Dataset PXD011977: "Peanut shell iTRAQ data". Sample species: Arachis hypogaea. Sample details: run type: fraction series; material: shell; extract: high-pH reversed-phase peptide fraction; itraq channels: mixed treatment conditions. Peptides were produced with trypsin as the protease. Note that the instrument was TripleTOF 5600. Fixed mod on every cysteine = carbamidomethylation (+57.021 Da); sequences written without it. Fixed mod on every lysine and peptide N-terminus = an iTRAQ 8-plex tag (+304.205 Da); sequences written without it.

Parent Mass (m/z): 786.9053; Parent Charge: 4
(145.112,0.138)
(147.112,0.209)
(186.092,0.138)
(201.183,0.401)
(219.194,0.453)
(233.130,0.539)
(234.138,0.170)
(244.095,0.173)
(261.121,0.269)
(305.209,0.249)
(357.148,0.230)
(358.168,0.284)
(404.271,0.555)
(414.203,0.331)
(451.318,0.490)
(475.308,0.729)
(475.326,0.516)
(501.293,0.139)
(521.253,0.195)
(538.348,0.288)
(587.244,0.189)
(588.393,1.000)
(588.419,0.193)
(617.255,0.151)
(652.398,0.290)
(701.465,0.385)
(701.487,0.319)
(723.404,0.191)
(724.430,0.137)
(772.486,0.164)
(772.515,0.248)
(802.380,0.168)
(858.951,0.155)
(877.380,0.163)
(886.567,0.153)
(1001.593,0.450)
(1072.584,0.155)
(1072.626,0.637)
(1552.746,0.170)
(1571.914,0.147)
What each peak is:
ion	m/z
y1 +K	451.318
y2 +S	538.348
y3 +N	652.398
y12	1552.746
b2 +VA	475.326
b3 +I	588.393
b4 +L	701.487
b5 +A	772.515
b6 +N	886.567
b7 +D	1001.593
b8 +A	1072.626
int PYPSGD	617.255
Best candidate: VAILANDAPYPYPSGDMVNEANSK (fairly high, 90%)
Modified residues: only the fixed ones
Chemical formula: C125[13C]14H218N34[15N]2O44S
Mass error: -4.4 ppm
Intensity explained: 39%
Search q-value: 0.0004
Order not shown by the fragments: V1-A2, P9-Y12, P13-A21